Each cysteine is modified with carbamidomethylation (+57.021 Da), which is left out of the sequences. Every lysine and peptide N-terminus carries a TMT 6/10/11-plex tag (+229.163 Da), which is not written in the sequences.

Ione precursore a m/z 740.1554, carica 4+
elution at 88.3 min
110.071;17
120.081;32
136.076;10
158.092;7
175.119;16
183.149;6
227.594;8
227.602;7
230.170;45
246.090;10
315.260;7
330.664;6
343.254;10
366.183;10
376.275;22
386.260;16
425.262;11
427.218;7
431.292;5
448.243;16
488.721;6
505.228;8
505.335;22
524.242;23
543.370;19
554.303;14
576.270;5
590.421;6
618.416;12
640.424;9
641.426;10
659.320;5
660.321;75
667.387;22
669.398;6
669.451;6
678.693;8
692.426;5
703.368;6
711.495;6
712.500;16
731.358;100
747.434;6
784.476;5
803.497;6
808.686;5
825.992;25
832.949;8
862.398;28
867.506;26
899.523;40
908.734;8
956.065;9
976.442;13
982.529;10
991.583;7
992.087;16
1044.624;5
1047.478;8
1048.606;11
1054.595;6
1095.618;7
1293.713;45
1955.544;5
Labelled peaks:
* 175.12 = y1+
* 425.26 = y3+
* 554.30 = y4+
* 667.39 = y5+
* 867.51 = y7+
* 982.53 = y8+
* 1095.62 = y9+
* 1293.71 = y11+
* 825.99 = y12++
* 899.52 = y13++
* 956.07 = y14++
* 991.58 = y15++
* 1048.61 = y16++
* 448.24 = b2+
* 660.32 = b4+
* 731.36 = b5+
* 862.40 = b6+
* 976.44 = b7+
* 1047.48 = b8+
* 832.95 = b11++
* 158.09 = y1-NH3+
* 703.37 = a5+
* 246.09 = MN internal
* 427.22 = PTID internal
* 505.34 = FK internal
* 618.42 = LFK internal
* 669.45 = KPTI internal
* 110.07 = immonium H
* 120.08 = immonium F
* 230.17 = tag ion
Top hit: MSPDAMNALFKPTIDSIIEHLR
Confidence: very high
Modifications: only the fixed ones
Formula: C126[13C]8H219N31[15N]2O37S2
Intensity explained: 69%
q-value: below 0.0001
Source protein: Heat shock 70 kDa protein 12A (Hspa12a, Q8K0U4)
Organism: Mus musculus
Neutral mass: 2956.592 Da

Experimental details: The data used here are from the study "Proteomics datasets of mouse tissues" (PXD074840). Sample from Mus musculus. Sample details: strain: C57BL/6N; sex: male and female mixed in TMT set. Protein digestion was performed with trypsin. For these measurements the instrument was Orbitrap Exploris 240 and fragmentation was done by HCD.